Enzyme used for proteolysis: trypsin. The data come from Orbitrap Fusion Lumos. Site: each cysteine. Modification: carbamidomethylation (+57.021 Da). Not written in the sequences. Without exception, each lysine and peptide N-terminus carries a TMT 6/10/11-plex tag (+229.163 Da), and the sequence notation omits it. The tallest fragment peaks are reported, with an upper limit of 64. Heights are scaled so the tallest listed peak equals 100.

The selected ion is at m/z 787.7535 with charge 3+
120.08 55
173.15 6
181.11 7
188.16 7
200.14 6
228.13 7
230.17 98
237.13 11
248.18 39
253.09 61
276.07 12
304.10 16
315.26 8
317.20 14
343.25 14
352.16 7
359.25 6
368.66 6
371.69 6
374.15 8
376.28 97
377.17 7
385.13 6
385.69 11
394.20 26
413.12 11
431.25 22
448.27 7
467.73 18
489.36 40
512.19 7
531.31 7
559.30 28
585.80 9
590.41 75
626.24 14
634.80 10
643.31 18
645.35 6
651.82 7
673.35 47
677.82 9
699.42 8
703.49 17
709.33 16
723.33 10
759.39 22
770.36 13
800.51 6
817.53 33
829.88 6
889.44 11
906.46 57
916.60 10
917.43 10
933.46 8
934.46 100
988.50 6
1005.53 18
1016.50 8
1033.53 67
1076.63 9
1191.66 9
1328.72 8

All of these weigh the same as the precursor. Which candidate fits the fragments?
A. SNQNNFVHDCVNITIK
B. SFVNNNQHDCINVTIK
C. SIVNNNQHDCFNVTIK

Candidate A, SNQNNFVHDCVNITIK. b and y ions matched: 19 for A, 12 for B and 4 for C.

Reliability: secure
Identified fragments:
120.08  F immonium
200.14  int. NI-CO
228.13  int. NI
230.17  tag ion
237.13  int. VH
253.09  int. HD
276.07  int. DC
317.20  b1+
352.16  int. VHD
359.25  y1-NH3+
374.15  int. CVN
376.28  y1+
413.12  int. HDC
431.25  b2+
489.36  y2+
512.19  int. VHDC
531.31  a3+
559.30  b3+
585.80  b8++
590.41  y3+
634.80  b9-NH3++
643.31  b9++
645.35  a4+
673.35  b4+
703.49  y4+
723.33  b10++
770.36  b5-NH3+
800.51  y5-NH3+
817.53  y5+
829.88  b12++
906.46  a6+
916.60  y6+
917.43  b6-NH3+
934.46  b6+
1005.53  a7+
1016.50  b7-NH3+
1033.53  b7+
1076.63  y7+
1191.66  y8+
1328.72  y9+